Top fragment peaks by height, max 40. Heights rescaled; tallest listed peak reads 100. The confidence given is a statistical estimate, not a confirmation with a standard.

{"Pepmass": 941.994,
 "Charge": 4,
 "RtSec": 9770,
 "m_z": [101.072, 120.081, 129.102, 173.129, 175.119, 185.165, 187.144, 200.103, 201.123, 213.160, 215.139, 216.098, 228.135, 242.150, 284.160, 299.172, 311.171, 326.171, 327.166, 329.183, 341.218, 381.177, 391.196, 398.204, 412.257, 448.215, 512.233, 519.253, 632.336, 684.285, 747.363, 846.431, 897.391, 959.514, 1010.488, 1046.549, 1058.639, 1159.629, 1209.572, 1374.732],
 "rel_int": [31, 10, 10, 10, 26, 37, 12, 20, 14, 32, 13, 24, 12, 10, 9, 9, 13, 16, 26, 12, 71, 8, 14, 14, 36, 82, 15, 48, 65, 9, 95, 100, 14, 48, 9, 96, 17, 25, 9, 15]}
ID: LVQAPLDADGDNVLQEKEQITISQLSLVDLAGSER
Probability: 90%
Theoretical neutral mass: 3763.9480 Da
Explained intensity: 89%
Cleavages seen: 15 of 34
Protein: Kinesin-like protein KIF23 (KIF23, Q02241)
Location: 309-343
Organism: Homo sapiens
Residues the ladder does not order: L1-V2, P5-N12, V13-I22, S23-Q24, S33-E34
Interpreted peaks:
  846.431 y8
  1046.549 y10
  747.363 y7
  448.215 y4
  341.218 b3
  632.336 y6
  959.514 y9
  519.253 y5
  185.165 a2
  412.257 b4
  213.160 b2
  101.072 imm(Q)
  175.119 y1
  1159.629 y11
  216.098 y4-NH3++
  200.103 internal-QA
  326.171 internal-PLD
  512.233 internal-PLDAD
  1374.732 y13
  201.123 internal-IS
  391.196 y3
  215.139 internal-IT
  311.171 internal-ISQ-H2O
  187.144 internal-IT-CO
  329.183 internal-ISQ
  228.135 internal-VQ
  173.129 internal-IS-CO
  242.150 internal-LQ
  299.172 internal-VQA
  1209.572 b12

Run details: Material from Homo sapiens was analysed. The sample: material: purified centrosomes; extract: centrosome fraction; method: nanoLC-MS/MS, Q Exactive. Proteins were digested with trypsin. Dissociation method: HCD.